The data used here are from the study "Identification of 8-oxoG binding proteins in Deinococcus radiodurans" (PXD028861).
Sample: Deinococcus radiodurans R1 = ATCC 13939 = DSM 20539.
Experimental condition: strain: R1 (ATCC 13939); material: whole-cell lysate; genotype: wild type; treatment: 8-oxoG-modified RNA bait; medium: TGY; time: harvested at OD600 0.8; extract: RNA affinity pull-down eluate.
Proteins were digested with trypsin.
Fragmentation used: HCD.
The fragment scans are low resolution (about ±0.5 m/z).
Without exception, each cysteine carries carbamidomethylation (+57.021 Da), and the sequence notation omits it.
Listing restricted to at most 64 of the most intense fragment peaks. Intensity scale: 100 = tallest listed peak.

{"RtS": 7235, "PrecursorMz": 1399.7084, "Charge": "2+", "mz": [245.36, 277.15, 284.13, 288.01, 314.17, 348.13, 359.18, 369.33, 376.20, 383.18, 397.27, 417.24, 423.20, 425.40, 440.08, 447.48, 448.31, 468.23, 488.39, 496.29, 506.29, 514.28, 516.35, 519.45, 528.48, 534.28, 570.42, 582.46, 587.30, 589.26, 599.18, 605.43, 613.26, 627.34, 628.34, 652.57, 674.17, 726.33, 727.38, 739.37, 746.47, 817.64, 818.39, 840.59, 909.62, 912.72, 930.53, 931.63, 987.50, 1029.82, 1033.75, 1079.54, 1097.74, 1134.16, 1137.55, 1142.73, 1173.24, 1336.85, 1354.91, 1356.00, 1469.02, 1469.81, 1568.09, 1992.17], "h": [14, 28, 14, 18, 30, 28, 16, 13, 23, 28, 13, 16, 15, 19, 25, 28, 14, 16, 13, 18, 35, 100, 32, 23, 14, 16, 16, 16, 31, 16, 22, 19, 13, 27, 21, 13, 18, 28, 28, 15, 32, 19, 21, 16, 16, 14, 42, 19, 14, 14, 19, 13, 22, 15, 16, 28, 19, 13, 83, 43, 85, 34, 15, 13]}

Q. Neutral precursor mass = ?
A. 2797.402 Da, calculated as (m/z − 1.00728) × 2.

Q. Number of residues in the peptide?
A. A total of 27 residues.

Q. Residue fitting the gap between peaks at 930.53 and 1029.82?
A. Gap: 99.29 | Match: valine (V) | Residue mass: 99.07

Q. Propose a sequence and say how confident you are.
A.
  ASAFEVPTDAEIVNPDLVIANLAEDGK (0.99)

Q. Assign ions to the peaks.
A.
- y4, 448.31
- y5, 519.45
- y7, 746.47
- y8, 817.64
- y9, 930.53
- y10, 1029.82
- y11, 1142.73
- y13, 1354.91
- y14, 1469.02
- y21^2, 1097.74
- b5, 506.29
- b6, 605.43
- y13-18, 1336.85
- b4-18, 359.18
- b5-18, 488.39
- b6-18, 587.30
- y9 iso1, 931.63
- y13 iso1, 1356.00

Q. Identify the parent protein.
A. DNA-directed RNA polymerase subunit alpha (rpoA, Q9RSJ6), residues 105 to 131.

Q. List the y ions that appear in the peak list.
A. y4, y5, y7, y8, y9, y10, y11, y13, y14 and y21.

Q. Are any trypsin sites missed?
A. None present.

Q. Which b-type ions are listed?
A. b5 and b6.